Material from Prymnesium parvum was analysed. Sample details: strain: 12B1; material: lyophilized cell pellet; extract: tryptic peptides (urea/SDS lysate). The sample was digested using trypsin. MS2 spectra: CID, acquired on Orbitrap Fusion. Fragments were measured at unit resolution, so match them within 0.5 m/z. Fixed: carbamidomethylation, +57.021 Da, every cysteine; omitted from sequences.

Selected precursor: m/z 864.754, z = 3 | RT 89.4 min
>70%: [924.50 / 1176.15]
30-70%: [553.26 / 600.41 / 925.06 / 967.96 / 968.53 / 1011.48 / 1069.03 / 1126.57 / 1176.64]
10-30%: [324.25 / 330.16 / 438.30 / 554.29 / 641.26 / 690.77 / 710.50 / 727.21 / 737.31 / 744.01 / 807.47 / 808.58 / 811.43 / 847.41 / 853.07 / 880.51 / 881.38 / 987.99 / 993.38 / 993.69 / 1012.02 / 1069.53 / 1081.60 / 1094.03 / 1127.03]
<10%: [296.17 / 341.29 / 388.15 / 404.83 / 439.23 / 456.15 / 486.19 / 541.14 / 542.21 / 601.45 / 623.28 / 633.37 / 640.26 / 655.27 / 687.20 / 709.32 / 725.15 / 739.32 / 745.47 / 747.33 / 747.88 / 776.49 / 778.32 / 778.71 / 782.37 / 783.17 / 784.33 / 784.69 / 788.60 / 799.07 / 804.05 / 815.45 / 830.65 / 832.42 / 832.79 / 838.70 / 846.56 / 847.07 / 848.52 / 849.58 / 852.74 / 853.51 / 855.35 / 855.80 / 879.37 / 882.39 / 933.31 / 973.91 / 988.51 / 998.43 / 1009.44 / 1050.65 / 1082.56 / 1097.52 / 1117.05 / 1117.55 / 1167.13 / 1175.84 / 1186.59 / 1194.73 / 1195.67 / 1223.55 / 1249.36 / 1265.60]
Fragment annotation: y4 (388.15) | y6 +PD (600.41) | y7 +H (737.31) | y9 +CA (968.53) | y10 +L (1081.60) | y11 +L (1194.73) | y12 +A (1265.60) | y12++ (633.37) | y15++ +EQV (811.43) | y17++ +PE (924.50) | y18++ +S (967.96) | y19++ +S (1011.48) | y20++ +D (1069.03) | y21++ +D (1126.57) | y22++ +V (1176.15) | b3 +QIV (341.29) | b4 +D (456.15) | b7 +DSS (745.47) | b3-NH3 (324.25) | b4-H2O (438.30) | b5-H2O (553.26) | b6-NH3 (641.26) | b13-H2O++ (690.77) | b18-H2O++ (987.99) | b20-H2O++ (1094.03) | b5-H2O isotope (554.29) | y6 isotope (601.45) | y10 isotope (1082.56) | y11 isotope (1195.67)
Call: QIVDDSSPEEQVALLCAHPDLAGK
Reliability: 0.99
Also possible: n/a
Calculated monoisotopic mass: 2591.2537 Da; Share of listed intensity explained: 52%; Cleavages seen: 14 of 23; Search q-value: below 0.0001; Source protein: Parahox neighbor (AB1Y20_014783, A0AB34IBV9); Location: 50-73; Taxon: Prymnesium parvum; Order not fixed by the main ion series: Q1-I2, P8-E9, E10-V12, C16-A17, P19-D20, L21-K24